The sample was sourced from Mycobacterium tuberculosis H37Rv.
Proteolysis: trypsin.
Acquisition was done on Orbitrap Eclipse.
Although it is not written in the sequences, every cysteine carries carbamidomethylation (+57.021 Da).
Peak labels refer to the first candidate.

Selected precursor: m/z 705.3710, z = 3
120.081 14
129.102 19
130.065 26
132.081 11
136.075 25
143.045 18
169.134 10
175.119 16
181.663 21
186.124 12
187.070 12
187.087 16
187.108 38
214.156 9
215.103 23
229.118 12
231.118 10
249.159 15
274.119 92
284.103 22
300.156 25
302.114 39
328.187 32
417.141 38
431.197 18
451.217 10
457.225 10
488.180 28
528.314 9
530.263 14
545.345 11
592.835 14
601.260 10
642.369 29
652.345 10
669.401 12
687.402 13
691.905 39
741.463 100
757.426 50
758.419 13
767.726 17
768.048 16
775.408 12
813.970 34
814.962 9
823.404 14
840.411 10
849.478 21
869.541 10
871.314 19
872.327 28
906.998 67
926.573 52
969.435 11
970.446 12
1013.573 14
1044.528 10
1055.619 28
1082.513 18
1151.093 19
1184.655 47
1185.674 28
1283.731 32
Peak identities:
* 175.119 = y(1)+
* 545.345 = y(5)+
* 741.463 = y(7)+
* 926.573 = y(9)+
* 1055.619 = y(10)+
* 528.314 = y(10)++
* 1184.655 = y(11)+
* 592.835 = y(11)++
* 1283.731 = y(12)+
* 642.369 = y(12)++
* 691.905 = y(13)++
* 757.426 = y(14)++
* 813.970 = y(15)++
* 849.478 = y(16)++
* 906.998 = y(17)++
* 302.114 = b(2)+
* 417.141 = b(3)+
* 488.180 = b(4)+
* 601.260 = b(5)+
* 186.124 = y(3)-H2O++
* 284.103 = b(2)-H2O+
* 274.119 = a(2)+
* 187.070 = DA internal
* 229.118 = VE internal
* 231.118 = MV internal
* 300.156 = DAL internal
* 328.187 = VVE internal
* 431.197 = DALM internal
Leading candidate: DWDALMVVEEGKPVGVITR [0.99]
Formula: C94H152N24O29S; Mass error: +1.6 ppm; Cleavages seen: 12 of 18; Protein's organism: Mycobacterium tuberculosis; Stretches of unproven order: D1-W2, G11-K12, P13-V14, G15-T18